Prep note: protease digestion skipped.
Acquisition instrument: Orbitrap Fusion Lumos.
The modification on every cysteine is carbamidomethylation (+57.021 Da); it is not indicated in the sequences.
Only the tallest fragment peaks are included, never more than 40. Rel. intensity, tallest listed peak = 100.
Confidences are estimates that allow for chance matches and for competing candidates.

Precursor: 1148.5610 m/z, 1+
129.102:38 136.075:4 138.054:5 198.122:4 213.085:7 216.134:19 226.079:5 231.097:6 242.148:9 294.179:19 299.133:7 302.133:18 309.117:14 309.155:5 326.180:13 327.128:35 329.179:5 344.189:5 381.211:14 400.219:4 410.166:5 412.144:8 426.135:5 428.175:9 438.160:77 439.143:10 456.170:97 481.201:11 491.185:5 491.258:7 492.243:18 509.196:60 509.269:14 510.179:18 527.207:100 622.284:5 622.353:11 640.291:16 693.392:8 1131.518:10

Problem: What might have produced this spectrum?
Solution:
* [Gln->pyro-Glu]-QNTEALQSKF: 99%

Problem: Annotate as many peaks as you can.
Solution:
294.179  y2
381.211  y3
509.269  y4
622.353  y5
693.392  y6
226.079  b2
327.128  b3
456.170  b4
527.207  b5
640.291  b6
491.258  y4-H2O
509.196  b5-H2O
510.179  b5-NH3
622.284  b6-H2O
299.133  a3
428.175  a4
1131.518  precursor-NH3
198.122  internal-SK-H2O
213.085  internal-TE-H2O
216.134  internal-SK
231.097  internal-TE
242.148  internal-LQ
302.133  internal-TEA
326.180  internal-QSK-H2O
329.179  internal-LQS
344.189  internal-QSK
400.219  internal-ALQS

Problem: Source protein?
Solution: 2,4-dienoyl-CoA reductase [(3E)-enoyl-CoA-producing], mitochondrial (DECR1, Q16698, Homo sapiens), residues 34 to 43.

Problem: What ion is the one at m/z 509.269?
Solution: m/z 509.269 corresponds to y4, i.e. the last 4 residues (QSKF), charge 1+.